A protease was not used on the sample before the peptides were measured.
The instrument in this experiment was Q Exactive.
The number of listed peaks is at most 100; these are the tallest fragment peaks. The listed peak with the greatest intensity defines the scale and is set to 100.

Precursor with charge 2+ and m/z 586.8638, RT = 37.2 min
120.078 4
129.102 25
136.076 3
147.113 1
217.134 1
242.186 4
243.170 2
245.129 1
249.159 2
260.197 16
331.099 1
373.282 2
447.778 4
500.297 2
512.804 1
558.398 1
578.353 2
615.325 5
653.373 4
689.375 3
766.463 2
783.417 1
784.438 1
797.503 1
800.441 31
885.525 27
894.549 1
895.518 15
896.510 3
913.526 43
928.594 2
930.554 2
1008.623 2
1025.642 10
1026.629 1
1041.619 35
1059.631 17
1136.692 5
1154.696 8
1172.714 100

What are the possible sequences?
FPVRDGKIKL
How sure: 0.99
Runners-up: none

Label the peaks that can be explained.
260.20 = y2, 373.28 = y3, 558.40 = y5, 928.59 = y8, 1025.64 = y9, 245.13 = b2, 500.30 = b4, 615.33 = b5, 800.44 = b7, 913.53 = b8, 1041.62 = b9, 242.19 = y2-H2O, 243.17 = y2-NH3, 1008.62 = y9-NH3, 783.42 = b7-NH3, 895.52 = b8-H2O, 512.80 = b9-NH3 2+, 217.13 = a2, 885.53 = a8, 578.35 = precursor-NH3 2+, 1172.71 = precursor, 653.37 = int PVRDGK

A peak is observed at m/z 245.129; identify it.
m/z 245.129 is due to b2, that is, the first 2 residues (FP), charge 1+.

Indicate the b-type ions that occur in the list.
b2, b4, b5, b7, b8 and b9.

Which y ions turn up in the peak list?
y2, y3, y5, y8 and y9.

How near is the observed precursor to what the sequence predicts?
Calculated m/z 586.8611 implies an error of +4.5 ppm.